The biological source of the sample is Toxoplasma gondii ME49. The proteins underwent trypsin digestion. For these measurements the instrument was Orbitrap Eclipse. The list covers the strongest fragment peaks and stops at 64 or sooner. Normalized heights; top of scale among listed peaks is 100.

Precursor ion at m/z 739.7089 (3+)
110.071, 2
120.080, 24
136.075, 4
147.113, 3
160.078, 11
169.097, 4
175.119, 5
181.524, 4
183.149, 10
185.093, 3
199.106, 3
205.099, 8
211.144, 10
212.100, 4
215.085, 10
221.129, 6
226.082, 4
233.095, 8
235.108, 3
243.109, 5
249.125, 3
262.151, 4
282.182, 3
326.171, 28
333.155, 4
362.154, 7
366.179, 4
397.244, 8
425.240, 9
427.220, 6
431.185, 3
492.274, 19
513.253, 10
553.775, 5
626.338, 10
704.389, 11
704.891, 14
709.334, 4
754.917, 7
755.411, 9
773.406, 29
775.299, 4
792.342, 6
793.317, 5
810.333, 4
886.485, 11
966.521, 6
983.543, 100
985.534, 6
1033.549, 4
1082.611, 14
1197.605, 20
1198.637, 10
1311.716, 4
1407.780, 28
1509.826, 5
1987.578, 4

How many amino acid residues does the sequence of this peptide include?
It has 19 residues.

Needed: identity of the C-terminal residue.
Arginine, written R.

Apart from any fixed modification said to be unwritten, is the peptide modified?
Modifications to report: none.

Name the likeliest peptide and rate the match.
#1 MTFSNQTPLDVPLFLNHSR [near certain, 99%]

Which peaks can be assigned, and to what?
imm H at 110.07; imm F at 120.08; y1 at 175.12; internal-PL-CO at 183.15; internal-TP at 199.11; a2 at 205.10; internal-PL at 211.14; b2-H2O at 215.09; internal-TF-CO at 221.13; b2 at 233.10; internal-FS at 235.11; internal-NQ at 243.11; internal-TF at 249.13; y2 at 262.15; internal-PLD at 326.17; b3-H2O at 362.15; internal-PLDV at 425.24; internal-TPLD at 427.22; y8²⁺ at 492.27; y4 at 513.25; y5 at 626.34; y12²⁺ at 704.39; y12²⁺ M+1 at 704.89; y13²⁺ at 754.92; y6 at 773.41; b7-H2O at 792.34; b7-NH3 at 793.32; y7 at 886.49; y8-NH3 at 966.52; y8 at 983.54; y9 at 1082.61; y12 at 1407.78

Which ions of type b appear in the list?
b2.